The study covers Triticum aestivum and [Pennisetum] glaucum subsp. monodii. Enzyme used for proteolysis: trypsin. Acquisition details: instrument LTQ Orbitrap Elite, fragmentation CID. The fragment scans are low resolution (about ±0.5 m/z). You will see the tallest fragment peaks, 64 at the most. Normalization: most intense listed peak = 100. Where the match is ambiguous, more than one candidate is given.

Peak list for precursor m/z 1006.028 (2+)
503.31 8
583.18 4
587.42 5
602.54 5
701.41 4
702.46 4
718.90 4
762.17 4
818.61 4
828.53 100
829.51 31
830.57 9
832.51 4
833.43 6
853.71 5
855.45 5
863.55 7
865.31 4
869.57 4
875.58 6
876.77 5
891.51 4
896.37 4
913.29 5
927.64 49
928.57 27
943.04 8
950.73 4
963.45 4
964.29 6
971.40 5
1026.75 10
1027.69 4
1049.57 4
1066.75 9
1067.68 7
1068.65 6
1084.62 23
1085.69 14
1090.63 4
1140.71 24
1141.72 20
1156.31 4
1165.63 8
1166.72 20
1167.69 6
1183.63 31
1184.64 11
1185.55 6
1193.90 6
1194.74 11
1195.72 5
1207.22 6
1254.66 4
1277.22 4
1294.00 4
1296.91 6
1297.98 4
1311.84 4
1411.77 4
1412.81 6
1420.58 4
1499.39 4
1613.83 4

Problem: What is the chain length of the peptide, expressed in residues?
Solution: Its length is 19 residues.

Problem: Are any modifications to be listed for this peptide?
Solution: Modifications to report: none.

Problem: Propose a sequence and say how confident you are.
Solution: DAVINSDGVNVVPEVWAVK (0.99)

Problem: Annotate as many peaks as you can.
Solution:
- y4, 503.31
- y5, 602.54
- y7, 828.53
- y7+i, 829.51
- y16^2, 863.55
- y8, 927.64
- y8+i, 928.57
- y9, 1026.75
- y9+i, 1027.69
- b11, 1084.62
- b11+i, 1085.69
- y10, 1140.71
- y10+i, 1141.72
- b12-H2O, 1165.63
- b12-NH3, 1166.72
- b12-NH3+i, 1167.69
- b12, 1183.63
- b12+i, 1184.64
- y12, 1296.91
- y12+i, 1297.98
- y13, 1411.77